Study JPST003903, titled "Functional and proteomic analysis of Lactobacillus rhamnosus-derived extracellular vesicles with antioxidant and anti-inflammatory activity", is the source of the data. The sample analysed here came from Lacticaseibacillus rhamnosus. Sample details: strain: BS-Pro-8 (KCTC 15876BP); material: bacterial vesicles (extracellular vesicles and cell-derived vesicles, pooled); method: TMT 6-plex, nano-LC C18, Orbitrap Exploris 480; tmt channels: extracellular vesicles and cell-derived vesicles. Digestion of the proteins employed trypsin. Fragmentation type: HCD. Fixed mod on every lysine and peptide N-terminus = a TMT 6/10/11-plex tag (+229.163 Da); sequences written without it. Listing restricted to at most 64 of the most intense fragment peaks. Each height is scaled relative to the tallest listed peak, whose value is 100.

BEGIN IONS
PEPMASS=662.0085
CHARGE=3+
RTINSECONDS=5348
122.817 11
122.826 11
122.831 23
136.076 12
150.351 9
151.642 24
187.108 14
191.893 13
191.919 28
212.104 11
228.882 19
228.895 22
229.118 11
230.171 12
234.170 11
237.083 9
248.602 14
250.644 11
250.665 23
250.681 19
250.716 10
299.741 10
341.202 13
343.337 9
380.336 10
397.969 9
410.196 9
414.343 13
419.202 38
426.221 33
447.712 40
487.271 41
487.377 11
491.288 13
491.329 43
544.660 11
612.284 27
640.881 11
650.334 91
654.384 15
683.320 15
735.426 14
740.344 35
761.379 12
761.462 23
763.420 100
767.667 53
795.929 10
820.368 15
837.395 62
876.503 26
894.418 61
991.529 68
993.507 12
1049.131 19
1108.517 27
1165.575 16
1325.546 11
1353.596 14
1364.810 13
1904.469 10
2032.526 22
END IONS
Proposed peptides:
1. AADYLIDVGPGAGEHGGR	almost certain, 99%
Precursor mass error: +1.2 ppm; Share of listed intensity explained: 53%; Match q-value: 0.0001; From protein: UvrABC system protein A (uvrA, A0AAX0K4M9); Species: Lacticaseibacillus rhamnosus; Precursor neutral mass: 1983.004 Da
Explained peaks: b5 (763.42), b4 (650.33), b7 (991.53), y9 (837.40), y10 (894.42), b3 (487.27), y10²⁺ (447.71), y9²⁺ (419.20), y8 (740.34), y4 (426.22), y12 (1108.52), y6 (612.28), b6 (876.50), y7 (683.32), y9-NH3 (820.37), a5 (735.43), immonium Y (136.08), whole tag (230.17), int(GPG) (212.10), int(ID) (229.12), y9-H2O²⁺ (410.20)